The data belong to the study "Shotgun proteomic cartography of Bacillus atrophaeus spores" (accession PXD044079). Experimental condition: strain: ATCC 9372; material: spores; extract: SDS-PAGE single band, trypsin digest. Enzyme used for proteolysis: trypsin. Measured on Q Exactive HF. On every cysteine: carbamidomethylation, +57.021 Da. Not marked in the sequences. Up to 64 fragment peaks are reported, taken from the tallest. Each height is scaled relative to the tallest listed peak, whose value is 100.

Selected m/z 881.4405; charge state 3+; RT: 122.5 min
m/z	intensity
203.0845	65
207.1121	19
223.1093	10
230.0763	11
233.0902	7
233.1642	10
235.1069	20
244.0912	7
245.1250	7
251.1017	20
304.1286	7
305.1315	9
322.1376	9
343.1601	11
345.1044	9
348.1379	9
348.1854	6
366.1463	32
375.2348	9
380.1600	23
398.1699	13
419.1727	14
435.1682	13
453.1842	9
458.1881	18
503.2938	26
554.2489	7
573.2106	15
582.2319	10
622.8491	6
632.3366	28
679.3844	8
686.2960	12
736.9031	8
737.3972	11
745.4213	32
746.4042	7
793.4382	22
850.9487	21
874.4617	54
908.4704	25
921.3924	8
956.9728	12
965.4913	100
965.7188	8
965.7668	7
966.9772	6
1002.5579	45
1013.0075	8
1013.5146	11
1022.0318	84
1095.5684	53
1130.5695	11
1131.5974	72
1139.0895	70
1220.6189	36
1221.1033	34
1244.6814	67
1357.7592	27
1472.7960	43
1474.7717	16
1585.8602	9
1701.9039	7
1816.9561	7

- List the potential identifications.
  MAYSFLNDDIDIIEKELEQTVR (high)

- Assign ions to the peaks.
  {"375.23": "y3", "503.29": "y4", "632.34": "y5", "745.42": "y6", "874.46": "y7", "1002.56": "y8", "1131.60": "y9", "1244.68": "y10", "622.85": "y10²⁺", "1357.76": "y11", "679.38": "y11²⁺", "1472.80": "y12", "736.90": "y12²⁺", "1585.86": "y13", "793.44": "y13²⁺", "850.95": "y14²⁺", "908.47": "y15²⁺", "965.49": "y16²⁺", "1022.03": "y17²⁺", "1095.57": "y18²⁺", "1139.09": "y19²⁺", "1220.62": "y20²⁺", "203.08": "b2", "366.15": "b3", "453.18": "b4", "956.97": "y16-NH3²⁺", "1013.51": "y17-NH3²⁺", "1130.57": "y19-NH3²⁺", "348.14": "b3-H2O", "435.17": "b4-H2O", "582.23": "b5-H2O", "207.11": "internal-AY-CO", "223.11": "internal-YS-CO", "230.08": "internal-ND", "233.09": "internal-YS-H2O", "235.11": "internal-AY", "251.10": "internal-YS", "304.13": "internal-AYS-H2O", "322.14": "internal-AYS", "343.16": "internal-LND", "345.10": "internal-NDD", "380.16": "internal-YSF-H2O", "398.17": "internal-YSF", "458.19": "internal-LNDD"}